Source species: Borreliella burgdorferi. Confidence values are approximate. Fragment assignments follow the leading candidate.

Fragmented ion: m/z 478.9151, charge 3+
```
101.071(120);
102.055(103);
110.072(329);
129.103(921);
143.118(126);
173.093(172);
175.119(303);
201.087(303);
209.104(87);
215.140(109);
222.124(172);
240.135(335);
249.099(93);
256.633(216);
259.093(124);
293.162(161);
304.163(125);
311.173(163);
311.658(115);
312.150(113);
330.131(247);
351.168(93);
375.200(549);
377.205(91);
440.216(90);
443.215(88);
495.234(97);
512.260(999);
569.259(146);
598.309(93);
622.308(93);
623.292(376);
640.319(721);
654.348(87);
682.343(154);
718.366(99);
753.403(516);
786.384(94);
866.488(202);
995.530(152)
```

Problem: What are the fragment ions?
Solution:
- 101.071: imm(Q)
- 102.055: imm(E)
- 110.072: imm(H)
- 173.093: int AE-CO
- 175.119: y1
- 201.087: int AE
- 209.104: int HA
- 222.124: b2-H2O
- 240.135: b2
- 256.633: y4 2+
- 259.093: int EE
- 293.162: b3-H2O
- 304.163: y2
- 311.173: b3
- 311.658: y5-H2O 2+
- 312.150: y5-NH3 2+
- 330.131: int AEE
- 375.200: y3
- 377.205: y6 2+
- 440.216: b4
- 443.215: int AEEL
- 495.234: y4-NH3
- 512.260: y4
- 569.259: b5
- 598.309: y10 2+
- 622.308: y5-H2O
- 623.292: y5-NH3
- 640.319: y5
- 654.348: a6
- 682.343: b6
- 753.403: y6
- 866.488: y7
- 995.530: y8

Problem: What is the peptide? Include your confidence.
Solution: (pyro)-EKAEELLQHAER (prob. 0.99)

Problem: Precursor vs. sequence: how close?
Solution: We calculate m/z 478.9160, so the error is -2.0 ppm.

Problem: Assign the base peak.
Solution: The peak at m/z 512.260 is assigned to y4, which represents the last 4 residues (HAER), charge 1+.

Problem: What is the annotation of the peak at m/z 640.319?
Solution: The ion at m/z 640.319 is y5, corresponding to the last 5 residues (QHAER), charge 1+.